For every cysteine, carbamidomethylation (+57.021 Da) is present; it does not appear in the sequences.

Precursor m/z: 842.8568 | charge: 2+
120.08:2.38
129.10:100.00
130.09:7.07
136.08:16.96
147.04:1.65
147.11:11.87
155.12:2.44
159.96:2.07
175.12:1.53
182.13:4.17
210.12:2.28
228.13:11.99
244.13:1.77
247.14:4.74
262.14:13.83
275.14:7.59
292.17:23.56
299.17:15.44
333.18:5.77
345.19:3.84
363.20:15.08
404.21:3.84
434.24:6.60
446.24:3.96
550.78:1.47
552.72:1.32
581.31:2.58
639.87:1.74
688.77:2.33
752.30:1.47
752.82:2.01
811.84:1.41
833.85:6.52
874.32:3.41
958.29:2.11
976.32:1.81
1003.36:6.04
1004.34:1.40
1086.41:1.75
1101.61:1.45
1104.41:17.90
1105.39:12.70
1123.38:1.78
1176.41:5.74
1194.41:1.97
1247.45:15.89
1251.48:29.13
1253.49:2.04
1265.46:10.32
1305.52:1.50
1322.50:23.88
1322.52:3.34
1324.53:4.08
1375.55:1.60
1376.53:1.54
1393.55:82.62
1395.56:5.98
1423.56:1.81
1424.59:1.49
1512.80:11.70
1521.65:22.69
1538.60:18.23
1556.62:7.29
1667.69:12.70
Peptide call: YKAAFTECCQAADK + a sodium ion in place of a proton (+21.982 Da) (site open)
Confidence: 90%
Protein's organism: Homo sapiens
Peak assignments:
| m/z | ion |
|---|---|
| 147.11 | y1 |
| 262.14 | y2 |
| 333.18 | y3 |
| 404.21 | y4 |
| 1003.36 | y8 |
| 1104.41 | y9 |
| 1251.48 | y10 |
| 1322.52 | y11 |
| 1393.55 | y12 |
| 1521.65 | y13 |
| 292.17 | b2 |
| 363.20 | b3 |
| 434.24 | b4 |
| 581.31 | b5 |
| 1423.56 | b12 |
| 1538.60 | b13 |
| 129.10 | y1-H2O |
| 130.09 | y1-NH3 |
| 244.13 | y2-H2O |
| 1376.53 | y12-NH3 |
| 275.14 | b2-NH3 |
| 345.19 | b3-H2O |
| 833.85 | precursor-H2O(2+) |
| 120.08 | immonium F |
| 136.08 | immonium Y |

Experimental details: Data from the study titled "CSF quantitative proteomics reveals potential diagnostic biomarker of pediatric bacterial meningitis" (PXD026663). Species: Homo sapiens. Conditions of this sample: material: cerebrospinal fluid. The digesting enzyme was trypsin. Spectra from Q Exactive. Note that fragments of known charge are reported as if singly charged.